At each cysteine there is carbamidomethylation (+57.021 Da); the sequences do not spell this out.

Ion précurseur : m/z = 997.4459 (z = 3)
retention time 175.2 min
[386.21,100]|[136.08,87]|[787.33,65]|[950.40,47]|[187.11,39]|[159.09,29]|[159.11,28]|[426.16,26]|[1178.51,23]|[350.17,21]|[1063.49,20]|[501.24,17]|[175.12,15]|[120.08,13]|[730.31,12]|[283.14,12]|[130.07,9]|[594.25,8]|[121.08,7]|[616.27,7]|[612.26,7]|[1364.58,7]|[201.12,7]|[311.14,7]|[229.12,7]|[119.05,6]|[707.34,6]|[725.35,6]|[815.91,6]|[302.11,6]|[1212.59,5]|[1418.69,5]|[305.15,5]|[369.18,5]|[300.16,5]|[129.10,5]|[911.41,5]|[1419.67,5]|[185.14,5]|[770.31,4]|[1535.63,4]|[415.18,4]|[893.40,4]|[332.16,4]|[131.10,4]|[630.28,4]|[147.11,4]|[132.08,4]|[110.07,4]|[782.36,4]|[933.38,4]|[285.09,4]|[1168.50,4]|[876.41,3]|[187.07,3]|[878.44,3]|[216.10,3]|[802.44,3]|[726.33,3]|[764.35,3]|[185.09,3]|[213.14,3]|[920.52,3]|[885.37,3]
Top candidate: SVYFDLGEIDNTTGNWDLYGNDDPNR
Posterior probability: 0.99
PTMs: none; Calculated mass: 2989.3002 Da; Precursor mass error: +5.2 ppm; Matched intensity: 86%; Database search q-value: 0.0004; Measured neutral mass: 2989.316 Da; Residues whose order the peaks leave open: S1-V2, F4-D5, I9-T13, G14-N15, P24-N25
Matched peaks: 120.08 (Imm-F), 136.08 (Imm-Y), 159.09 (Imm-W), 159.11 (a2), 175.12 (y1), 187.07 (int GE), 187.11 (b2), 201.12 (int DL-CO), 216.10 (int NT), 229.12 (int DL), 283.14 (int YF-CO), 300.16 (int LGE), 302.11 (int WD), 311.14 (int YF), 332.16 (b3-H2O), 350.17 (b3), 369.18 (y3-NH3), 386.21 (y3), 415.18 (int DLGE), 426.16 (int YFD), 501.24 (y4), 594.25 (b5-H2O), 612.26 (b5), 616.27 (y5), 707.34 (b6-H2O), 725.35 (b6), 730.31 (y6), 764.35 (b7-H2O), 770.31 (y7-NH3), 782.36 (b7), 787.33 (y7), 893.40 (b8-H2O), 911.41 (b8), 933.38 (y8-NH3), 950.40 (y8), 1063.49 (y9), 1178.51 (y10), 1364.58 (y11), 1535.63 (y13)

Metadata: Sample origin: Physcomitrium patens. The sample: material: protonema; treatment: low light; mixed genotypes: wild type background (plastid roGFP2 sensor line) and gr1 knockout. The enzyme used for digestion was trypsin. For these measurements the instrument was Q Exactive and fragmentation was done by HCD.